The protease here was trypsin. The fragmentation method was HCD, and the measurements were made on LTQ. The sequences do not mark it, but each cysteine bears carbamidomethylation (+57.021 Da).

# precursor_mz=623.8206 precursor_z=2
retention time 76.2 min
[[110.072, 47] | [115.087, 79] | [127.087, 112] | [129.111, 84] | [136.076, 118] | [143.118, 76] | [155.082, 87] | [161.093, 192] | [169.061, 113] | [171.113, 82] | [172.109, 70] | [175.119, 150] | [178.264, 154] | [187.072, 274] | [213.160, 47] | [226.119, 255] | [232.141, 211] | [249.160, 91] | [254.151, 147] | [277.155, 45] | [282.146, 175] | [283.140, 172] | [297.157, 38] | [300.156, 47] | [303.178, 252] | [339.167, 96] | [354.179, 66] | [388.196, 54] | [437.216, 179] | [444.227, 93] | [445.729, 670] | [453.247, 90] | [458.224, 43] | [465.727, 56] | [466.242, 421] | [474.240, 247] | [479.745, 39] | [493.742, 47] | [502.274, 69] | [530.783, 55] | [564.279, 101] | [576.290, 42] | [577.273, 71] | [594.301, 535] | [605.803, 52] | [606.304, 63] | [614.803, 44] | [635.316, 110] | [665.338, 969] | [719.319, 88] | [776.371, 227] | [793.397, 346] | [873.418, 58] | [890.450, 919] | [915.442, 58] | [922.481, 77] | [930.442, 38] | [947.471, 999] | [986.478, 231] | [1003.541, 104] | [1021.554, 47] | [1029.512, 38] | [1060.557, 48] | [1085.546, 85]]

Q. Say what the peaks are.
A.
175.119 y1
232.141 y2
303.178 y3
466.242 y4
594.301 y5
665.338 y6
793.397 y7
890.450 y8
445.729 y8²⁺
947.471 y9
474.240 y9²⁺
1060.557 y10
530.783 y10²⁺
187.072 b2
300.156 b3
577.273 y5-NH3
776.371 y7-NH3
873.418 y8-NH3
437.216 y8-NH3²⁺
930.442 y9-NH3
465.727 y9-NH3²⁺
169.061 b2-H2O
282.146 b3-H2O
339.167 b4-H2O
564.279 b6-H2O
635.316 b7-H2O
614.803 prec-H2O²⁺
127.087 int(GP-CO)
143.118 int(GL-CO)
155.082 int(GP)
171.113 int(GL)
226.119 int(PQ)
283.140 int(GPQ)
297.157 int(PQA)
354.179 int(GPQA)
136.076 imm Y

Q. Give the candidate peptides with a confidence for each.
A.
  EGLGPQAQYAGR, 0.90